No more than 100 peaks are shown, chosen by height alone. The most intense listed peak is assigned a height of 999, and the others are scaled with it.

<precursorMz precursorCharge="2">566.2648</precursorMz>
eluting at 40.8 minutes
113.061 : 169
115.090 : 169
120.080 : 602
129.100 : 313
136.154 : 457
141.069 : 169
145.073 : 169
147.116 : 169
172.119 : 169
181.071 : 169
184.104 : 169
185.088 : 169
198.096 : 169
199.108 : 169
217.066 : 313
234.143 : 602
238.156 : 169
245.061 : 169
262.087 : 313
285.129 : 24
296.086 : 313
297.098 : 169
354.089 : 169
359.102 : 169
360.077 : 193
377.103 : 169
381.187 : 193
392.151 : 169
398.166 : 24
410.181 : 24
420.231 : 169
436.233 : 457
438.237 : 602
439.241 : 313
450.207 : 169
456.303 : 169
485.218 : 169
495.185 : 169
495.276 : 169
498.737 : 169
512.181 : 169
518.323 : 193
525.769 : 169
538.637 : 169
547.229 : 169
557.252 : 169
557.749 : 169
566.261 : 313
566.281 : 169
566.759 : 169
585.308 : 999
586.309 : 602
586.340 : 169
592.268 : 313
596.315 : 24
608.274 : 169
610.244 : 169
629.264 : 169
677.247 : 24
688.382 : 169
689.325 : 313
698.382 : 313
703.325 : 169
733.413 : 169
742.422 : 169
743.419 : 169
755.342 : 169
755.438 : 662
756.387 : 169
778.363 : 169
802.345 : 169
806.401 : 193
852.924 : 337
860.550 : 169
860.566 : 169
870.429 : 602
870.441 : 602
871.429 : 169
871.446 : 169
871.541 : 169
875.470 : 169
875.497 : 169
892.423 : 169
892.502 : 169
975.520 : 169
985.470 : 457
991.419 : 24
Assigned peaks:
* 147.116 = y1 +K
* 234.143 = y2 +S
* 438.237 = y4 +GF
* 585.308 = y5 +F
* 698.382 = y6 +L
* 755.438 = y7 +G
* 870.441 = y8 +D
* 262.087 = b2 +M[Oxidation]N
* 377.103 = b3 +D
* 547.229 = b5 +GL
* 129.100 = y1-H2O
* 420.231 = y4-H2O
* 245.061 = b2-NH3
* 359.102 = b3-H2O
* 360.077 = b3-NH3
* 677.247 = b6-NH3
* 557.252 = precursor-H2O^2
* 557.749 = precursor-NH3^2
* 566.261 = precursor^2
* 120.080 = imm F
* 439.241 = y4 isotope
* 566.759 = precursor^2 isotope
* 586.309 = y5 isotope
* 871.446 = y8 isotope
Best candidate: M[Oxidation]NDGLFGFSK (99%)
Modified residues: oxidation on M1
Molecular formula: C50H74N12O16S
Calculated monoisotopic mass: 1130.5066 Da
Share of listed intensity explained: 40%
Bonds covered: 7 of 9
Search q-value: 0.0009
Neutral mass: 1130.515 Da
Order taken from the database: M1-N2, G7-F8

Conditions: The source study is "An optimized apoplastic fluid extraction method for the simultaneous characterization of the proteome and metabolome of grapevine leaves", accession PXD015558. Sample species: Vitis vinifera. Experimental condition: material: leaf apoplastic fluid; extract: apoplastic proteins, methanol/ammonium acetate precipitated, in-gel trypsin digest. Protein cleavage by trypsin. Data acquired on TripleTOF 6600.